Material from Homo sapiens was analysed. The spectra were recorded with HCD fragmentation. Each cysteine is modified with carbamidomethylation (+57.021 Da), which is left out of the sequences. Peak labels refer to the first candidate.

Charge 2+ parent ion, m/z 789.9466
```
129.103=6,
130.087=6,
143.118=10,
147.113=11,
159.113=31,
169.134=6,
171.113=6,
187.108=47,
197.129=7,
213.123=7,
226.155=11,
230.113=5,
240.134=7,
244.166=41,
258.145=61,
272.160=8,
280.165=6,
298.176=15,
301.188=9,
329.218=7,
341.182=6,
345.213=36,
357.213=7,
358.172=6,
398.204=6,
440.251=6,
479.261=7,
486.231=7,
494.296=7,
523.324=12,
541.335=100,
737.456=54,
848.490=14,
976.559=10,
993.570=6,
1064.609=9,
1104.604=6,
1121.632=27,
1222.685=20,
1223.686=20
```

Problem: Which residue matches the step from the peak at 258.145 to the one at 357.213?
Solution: The observed gap, 99.068, agrees with the residue mass of valine (V), 99.068.

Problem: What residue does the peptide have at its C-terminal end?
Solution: Lysine (K)

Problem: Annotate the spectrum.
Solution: y1-H2O at 129.103; y1-NH3 at 130.087; internal VA-CO at 143.118; y1 at 147.113; a2 at 159.113; internal PV-CO at 169.134; internal VA at 171.113; b2 at 187.108; internal PV at 197.129; y2-H2O at 226.155; internal TGA at 230.113; b3-H2O at 240.134; y2 at 244.166; b3 at 258.145; internal AVT at 272.160; internal PVT-H2O at 280.165; internal PVT at 298.176; a4 at 329.218; y3 at 345.213; b4 at 357.213; internal TGAQ at 358.172; b5-H2O at 440.251; internal PVPVT at 494.296; y5-H2O at 523.324; y5 at 541.335; y7 at 737.456; y8-NH3 at 848.490; y9 at 993.570; y10 at 1064.609; y11-NH3 at 1104.604; y11 at 1121.632; y12 at 1222.685; y12 isotope at 1223.686

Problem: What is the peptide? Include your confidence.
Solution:
  SVAVTGAQQPVPVTPK (99%)

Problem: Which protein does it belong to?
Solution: Transcription factor E2F8 (E2F8, A0AVK6), residues 799 to 814.

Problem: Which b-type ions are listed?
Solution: b2, b3 and b4.